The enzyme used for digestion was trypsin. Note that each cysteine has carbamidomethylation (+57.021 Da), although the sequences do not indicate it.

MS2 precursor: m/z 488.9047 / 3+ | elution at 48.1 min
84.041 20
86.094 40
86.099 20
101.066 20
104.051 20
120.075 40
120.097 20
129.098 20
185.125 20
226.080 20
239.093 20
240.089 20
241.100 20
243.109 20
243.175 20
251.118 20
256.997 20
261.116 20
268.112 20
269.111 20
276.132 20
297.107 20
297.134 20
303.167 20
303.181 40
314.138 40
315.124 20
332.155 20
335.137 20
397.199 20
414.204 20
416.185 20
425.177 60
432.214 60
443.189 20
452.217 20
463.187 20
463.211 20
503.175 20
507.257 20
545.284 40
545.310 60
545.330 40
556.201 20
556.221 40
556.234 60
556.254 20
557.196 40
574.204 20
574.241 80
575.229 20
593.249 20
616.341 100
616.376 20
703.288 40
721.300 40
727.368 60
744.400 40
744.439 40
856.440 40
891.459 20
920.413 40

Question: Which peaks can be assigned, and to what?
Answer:
| m/z | ion |
|---|---|
| 303.181 | y2 +QR |
| 432.214 | y3 +E |
| 545.310 | y4 +L |
| 616.341 | y5 +A |
| 744.400 | y6 +Q |
| 891.459 | y7 +F |
| 315.124 | b3 +EAN |
| 443.189 | b4 +Q |
| 721.300 | b6 +MF |
| 414.204 | y3-H2O |
| 727.368 | y6-NH3 |
| 425.177 | b4-H2O |
| 556.221 | b5-H2O |
| 557.196 | b5-NH3 |
| 703.288 | b6-H2O |
| 86.094 | imm L/I |
| 104.051 | imm M |

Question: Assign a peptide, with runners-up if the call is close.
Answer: EANQMFQALEQR (prob. 0.99)

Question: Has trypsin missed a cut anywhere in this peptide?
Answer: None were missed.

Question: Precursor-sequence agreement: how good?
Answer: +6.5 ppm, based on a calculated m/z of 488.9015.